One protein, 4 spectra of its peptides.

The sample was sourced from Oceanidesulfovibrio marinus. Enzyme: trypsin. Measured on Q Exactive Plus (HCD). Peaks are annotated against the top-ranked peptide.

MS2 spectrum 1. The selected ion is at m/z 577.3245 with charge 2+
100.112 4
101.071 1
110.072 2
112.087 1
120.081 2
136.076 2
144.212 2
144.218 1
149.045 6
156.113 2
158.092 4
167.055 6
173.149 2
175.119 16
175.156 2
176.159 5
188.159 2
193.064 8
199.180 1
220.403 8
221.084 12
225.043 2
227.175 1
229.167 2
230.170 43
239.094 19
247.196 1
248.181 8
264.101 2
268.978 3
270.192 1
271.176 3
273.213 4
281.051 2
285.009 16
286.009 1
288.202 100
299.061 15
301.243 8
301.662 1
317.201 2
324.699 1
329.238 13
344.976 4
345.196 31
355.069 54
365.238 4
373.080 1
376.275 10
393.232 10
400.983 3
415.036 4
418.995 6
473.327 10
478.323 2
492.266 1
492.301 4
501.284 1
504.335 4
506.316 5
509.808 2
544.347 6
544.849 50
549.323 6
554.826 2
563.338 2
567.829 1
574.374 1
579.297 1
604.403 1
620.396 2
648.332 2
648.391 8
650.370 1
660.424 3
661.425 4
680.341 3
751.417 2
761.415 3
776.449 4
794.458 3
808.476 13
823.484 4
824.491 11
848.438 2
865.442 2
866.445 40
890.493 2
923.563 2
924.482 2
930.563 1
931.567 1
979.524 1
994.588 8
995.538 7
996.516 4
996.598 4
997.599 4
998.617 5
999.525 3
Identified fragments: [(112.087, "imm R-NH3"), (136.076, "imm Y"), (158.092, "y1-NH3"), (175.119, "y1"), (230.170, "whole tag"), (270.192, "y2-H2O"), (271.176, "y2-NH3"), (288.202, "y2"), (365.238, "a1"), (393.232, "b1"), (478.323, "a2"), (506.316, "b2"), (563.338, "b3"), (648.332, "y6"), (650.370, "b4"), (751.417, "b5"), (761.415, "y7"), (848.438, "b6-H2O"), (866.445, "b6"), (979.524, "b7")]
Matches:
1. [+229.1629]-YIGSTDIR	0.99

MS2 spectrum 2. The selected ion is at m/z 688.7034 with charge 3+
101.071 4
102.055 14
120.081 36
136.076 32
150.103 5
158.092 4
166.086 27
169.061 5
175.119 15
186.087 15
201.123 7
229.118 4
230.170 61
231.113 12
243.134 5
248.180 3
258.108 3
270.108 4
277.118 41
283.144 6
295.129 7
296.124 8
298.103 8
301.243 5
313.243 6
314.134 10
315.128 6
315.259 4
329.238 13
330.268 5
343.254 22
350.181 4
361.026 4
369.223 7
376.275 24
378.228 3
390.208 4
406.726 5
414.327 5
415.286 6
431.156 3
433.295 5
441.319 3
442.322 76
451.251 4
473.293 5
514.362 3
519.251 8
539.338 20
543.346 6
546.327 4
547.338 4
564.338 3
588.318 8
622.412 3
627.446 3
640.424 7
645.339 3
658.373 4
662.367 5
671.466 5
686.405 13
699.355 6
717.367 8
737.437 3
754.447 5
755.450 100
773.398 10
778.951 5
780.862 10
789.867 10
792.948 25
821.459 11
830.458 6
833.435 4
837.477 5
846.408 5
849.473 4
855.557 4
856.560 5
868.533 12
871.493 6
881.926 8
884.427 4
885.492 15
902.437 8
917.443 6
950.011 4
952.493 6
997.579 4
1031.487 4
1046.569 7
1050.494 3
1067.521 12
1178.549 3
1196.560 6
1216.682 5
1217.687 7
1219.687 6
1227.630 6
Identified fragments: [(101.071, "imm Q"), (102.055, "imm E"), (120.081, "imm F"), (158.092, "internal-GQ-CO"), (166.086, "y1"), (186.087, "internal-GQ"), (201.123, "internal-DI-CO"), (229.118, "internal-DI"), (230.170, "whole tag"), (243.134, "internal-IE"), (258.108, "internal-QE"), (277.118, "y2-H2O"), (295.129, "y2"), (296.124, "internal-PTD-H2O"), (314.134, "internal-PTD"), (315.128, "internal-GQE"), (315.259, "a1"), (343.254, "b1"), (414.327, "a2"), (415.286, "internal-K[+229.1629]G"), (442.322, "b2"), (473.293, "internal-DK[+229.1629]"), (543.346, "internal-K[+229.1629]GQ"), (588.318, "internal-DDK[+229.1629]"), (622.412, "b4-H2O"), (640.424, "b4"), (645.339, "internal-DDK[+229.1629]G"), (658.373, "internal-DK[+229.1629]GQ"), (737.437, "b5-H2O"), (755.450, "b5"), (792.948, "b10(2+)"), (821.459, "b11(2+)"), (868.533, "b6"), (885.492, "b12(2+)"), (950.011, "b13(2+)"), (952.493, "y6"), (997.579, "b7"), (1050.494, "y7-NH3"), (1067.521, "y7"), (1178.549, "y8-H2O"), (1196.560, "y8"), (1227.630, "b9")]
Matches:
1. [+229.1629]-LVPTDIEDDK[+229.1629]GQEF	0.99

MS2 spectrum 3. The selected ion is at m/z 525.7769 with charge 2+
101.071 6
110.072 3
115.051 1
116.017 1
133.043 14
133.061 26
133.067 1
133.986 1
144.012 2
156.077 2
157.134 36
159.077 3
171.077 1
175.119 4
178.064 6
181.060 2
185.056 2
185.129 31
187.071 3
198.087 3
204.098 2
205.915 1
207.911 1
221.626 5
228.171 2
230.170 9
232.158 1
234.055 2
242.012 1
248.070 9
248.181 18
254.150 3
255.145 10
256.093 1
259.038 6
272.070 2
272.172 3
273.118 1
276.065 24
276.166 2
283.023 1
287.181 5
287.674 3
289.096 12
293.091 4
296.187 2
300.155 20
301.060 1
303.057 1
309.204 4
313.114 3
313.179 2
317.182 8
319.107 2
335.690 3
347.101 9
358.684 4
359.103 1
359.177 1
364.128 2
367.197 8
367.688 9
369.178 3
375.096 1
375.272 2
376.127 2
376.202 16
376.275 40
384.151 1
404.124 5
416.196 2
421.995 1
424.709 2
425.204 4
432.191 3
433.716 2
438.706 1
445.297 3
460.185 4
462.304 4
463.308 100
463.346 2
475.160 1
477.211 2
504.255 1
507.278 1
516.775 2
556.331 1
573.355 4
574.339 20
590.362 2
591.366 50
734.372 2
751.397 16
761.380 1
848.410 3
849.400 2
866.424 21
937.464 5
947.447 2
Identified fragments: [(101.071, "imm Q"), (133.043, "imm C(cam)"), (157.134, "a2"), (159.077, "internal-AD-CO"), (185.129, "b2"), (187.071, "internal-AD"), (230.170, "whole tag"), (248.070, "internal-DC[+57.0215]-CO"), (276.065, "internal-DC[+57.0215]"), (289.096, "internal-C[+57.0215]Q"), (300.155, "b3"), (347.101, "internal-ADC[+57.0215]"), (367.197, "y4-H2O(2+)"), (367.688, "y4-NH3(2+)"), (376.127, "internal-C[+57.0215]QS"), (376.202, "y4(2+)"), (376.275, "y1"), (404.124, "internal-DC[+57.0215]Q"), (424.709, "y5-H2O(2+)"), (425.204, "y5-NH3(2+)"), (432.191, "a4"), (433.716, "y5(2+)"), (445.297, "y2-H2O"), (460.185, "b4"), (463.308, "y2"), (475.160, "internal-ADC[+57.0215]Q"), (516.775, "prec-H2O(2+)"), (573.355, "y3-H2O"), (574.339, "y3-NH3"), (591.366, "y3"), (734.372, "y4-NH3"), (751.397, "y4"), (848.410, "y5-H2O"), (849.400, "y5-NH3"), (866.424, "y5"), (937.464, "y6")]
Matches:
1. LADC[+57.0215]QSK[+229.1629]	0.99

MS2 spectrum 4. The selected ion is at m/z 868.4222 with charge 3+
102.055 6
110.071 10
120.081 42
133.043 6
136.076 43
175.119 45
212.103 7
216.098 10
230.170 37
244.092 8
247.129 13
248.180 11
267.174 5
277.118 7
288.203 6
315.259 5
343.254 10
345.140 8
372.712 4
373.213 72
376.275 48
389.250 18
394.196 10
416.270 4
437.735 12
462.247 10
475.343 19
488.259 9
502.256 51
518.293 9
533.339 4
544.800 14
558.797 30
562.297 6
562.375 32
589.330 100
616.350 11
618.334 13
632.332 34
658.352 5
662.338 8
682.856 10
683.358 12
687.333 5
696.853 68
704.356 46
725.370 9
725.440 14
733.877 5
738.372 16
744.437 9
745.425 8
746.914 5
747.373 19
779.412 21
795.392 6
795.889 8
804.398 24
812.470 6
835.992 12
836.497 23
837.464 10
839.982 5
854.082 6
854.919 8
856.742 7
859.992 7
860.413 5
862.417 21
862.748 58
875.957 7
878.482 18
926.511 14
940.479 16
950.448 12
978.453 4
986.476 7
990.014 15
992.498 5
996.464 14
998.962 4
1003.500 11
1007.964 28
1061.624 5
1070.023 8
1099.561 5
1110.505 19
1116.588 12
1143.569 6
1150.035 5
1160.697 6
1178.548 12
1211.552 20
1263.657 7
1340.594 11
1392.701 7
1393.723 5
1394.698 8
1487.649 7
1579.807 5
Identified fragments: [(102.055, "imm E"), (120.081, "imm F"), (136.076, "imm Y"), (175.119, "y1"), (216.098, "internal-TN"), (230.170, "whole tag"), (244.092, "internal-NE"), (267.174, "b2(2+)"), (277.118, "internal-FE"), (288.203, "y2"), (345.140, "internal-ETN"), (373.213, "b4(2+)"), (389.250, "y3"), (437.735, "b5(2+)"), (502.256, "b6(2+)"), (518.293, "y4"), (533.339, "b2"), (558.797, "b7(2+)"), (589.330, "y5"), (632.332, "b8(2+)"), (687.333, "y6-NH3"), (696.853, "b9(2+)"), (704.356, "y6"), (738.372, "b10-H2O(2+)"), (745.425, "b4"), (747.373, "b10(2+)"), (795.392, "b11-H2O(2+)"), (795.889, "b11-NH3(2+)"), (804.398, "b11(2+)"), (860.413, "b12-NH3(2+)"), (862.417, "prec-H2O(3+)"), (862.748, "prec-NH3(3+)"), (950.448, "b13(2+)"), (978.453, "y8-H2O"), (986.476, "b6-NH3"), (996.464, "y8"), (998.962, "b14-H2O(2+)"), (1003.500, "b6"), (1007.964, "b14(2+)"), (1099.561, "b7-NH3"), (1110.505, "y9"), (1116.588, "b7"), (1211.552, "y10"), (1263.657, "b8"), (1340.594, "y11"), (1392.701, "b9")]
Matches:
1. [+229.1629]-FRPDEEIFETNEYN[+0.9840]AETLR	0.99

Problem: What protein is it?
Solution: DNA gyrase subunit B (gyrB, A0A6P1ZNB8).

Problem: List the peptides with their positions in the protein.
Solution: YIGSTDIR (29-36), FRPDEEIFETNEYNAETLR (171-189), LADCQSK (407-413), LVPTDIEDDKGQEF (616-629).

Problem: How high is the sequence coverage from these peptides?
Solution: 48 of the 799 residues, or 6%.